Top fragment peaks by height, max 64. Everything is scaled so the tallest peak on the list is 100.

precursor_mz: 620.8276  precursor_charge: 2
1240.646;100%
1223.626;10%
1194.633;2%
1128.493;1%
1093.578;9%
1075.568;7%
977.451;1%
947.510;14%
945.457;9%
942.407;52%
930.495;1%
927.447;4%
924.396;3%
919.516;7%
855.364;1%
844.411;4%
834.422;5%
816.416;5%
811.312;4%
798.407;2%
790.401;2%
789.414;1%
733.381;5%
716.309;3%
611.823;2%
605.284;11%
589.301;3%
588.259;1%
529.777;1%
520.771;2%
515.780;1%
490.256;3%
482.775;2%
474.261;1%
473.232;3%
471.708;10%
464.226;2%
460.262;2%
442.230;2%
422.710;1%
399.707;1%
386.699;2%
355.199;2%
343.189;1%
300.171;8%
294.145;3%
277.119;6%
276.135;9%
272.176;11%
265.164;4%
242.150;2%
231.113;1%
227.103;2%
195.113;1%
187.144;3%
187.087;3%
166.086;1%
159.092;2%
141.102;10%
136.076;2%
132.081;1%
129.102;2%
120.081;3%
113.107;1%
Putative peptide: RWFDKTLQF (near certain)
Calculated monoisotopic mass: 1239.6400 Da; Share of listed intensity explained: 50%; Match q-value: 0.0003; Source protein: Carnitine O-acetyltransferase (CRAT, P43155); Observed mass: 1239.641 Da; Order taken from the database: R1-W2
Fragment matches: 120.08: immonium F; 159.09: immonium W; 166.09: y1; 276.14: y2-H2O; 277.12: y2-NH3; 294.15: y2; 343.19: b2; 473.23: b3-NH3; 474.26: b7++; 490.26: b3; 529.78: b8-NH3++; 588.26: b4-NH3; 605.28: b4; 611.82: precursor-H2O++; 733.38: b5; 816.42: b6-H2O; 834.42: b6; 919.52: a7; 947.51: b7; 1075.57: b8; 1240.65: precursor

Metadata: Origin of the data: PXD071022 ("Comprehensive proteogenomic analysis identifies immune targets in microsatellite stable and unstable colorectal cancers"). Sampled organism(s): Homo sapiens. Keep in mind that nobody digested this sample with a protease before measuring it. The experiment used Orbitrap Ascend as its mass spectrometer.